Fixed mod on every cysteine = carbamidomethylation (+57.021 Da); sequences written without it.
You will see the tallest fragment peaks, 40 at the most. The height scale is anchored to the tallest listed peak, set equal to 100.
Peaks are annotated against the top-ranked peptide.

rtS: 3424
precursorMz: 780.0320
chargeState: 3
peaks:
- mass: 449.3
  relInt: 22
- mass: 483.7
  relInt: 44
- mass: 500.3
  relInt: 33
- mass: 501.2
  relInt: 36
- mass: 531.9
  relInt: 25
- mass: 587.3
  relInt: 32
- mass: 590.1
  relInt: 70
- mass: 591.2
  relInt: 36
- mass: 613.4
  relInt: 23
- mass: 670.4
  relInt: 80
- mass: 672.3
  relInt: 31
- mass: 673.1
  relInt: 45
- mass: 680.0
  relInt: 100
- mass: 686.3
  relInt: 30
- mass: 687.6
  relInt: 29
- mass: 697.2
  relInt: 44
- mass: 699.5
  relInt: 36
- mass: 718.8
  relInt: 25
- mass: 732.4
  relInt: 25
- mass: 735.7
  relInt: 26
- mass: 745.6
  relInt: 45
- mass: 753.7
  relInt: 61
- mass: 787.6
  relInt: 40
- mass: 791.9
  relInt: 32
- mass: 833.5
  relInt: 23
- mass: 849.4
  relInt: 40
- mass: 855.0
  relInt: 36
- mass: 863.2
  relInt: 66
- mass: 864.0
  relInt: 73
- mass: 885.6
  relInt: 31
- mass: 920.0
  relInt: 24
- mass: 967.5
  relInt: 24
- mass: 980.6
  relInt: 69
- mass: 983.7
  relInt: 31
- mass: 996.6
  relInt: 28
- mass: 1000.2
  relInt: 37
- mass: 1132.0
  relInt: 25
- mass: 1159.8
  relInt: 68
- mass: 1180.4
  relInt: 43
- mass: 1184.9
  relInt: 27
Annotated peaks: no ion series assigned
Putative peptide: unidentified

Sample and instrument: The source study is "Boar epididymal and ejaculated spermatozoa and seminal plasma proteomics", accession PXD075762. The sample derives from Sus scrofa domesticus. Sample conditions: strain: Pietrain; material: ejaculated spermatozoa; health: mature fertile; fraction: gel band 16; extract: SDS extraction, SDS-PAGE in-gel tryptic digest. Peptides were generated by digestion with trypsin. MS instrument: LTQ Orbitrap Velos | fragmentation: CID. Low-resolution MS/MS; allow 0.5 m/z on fragment masses.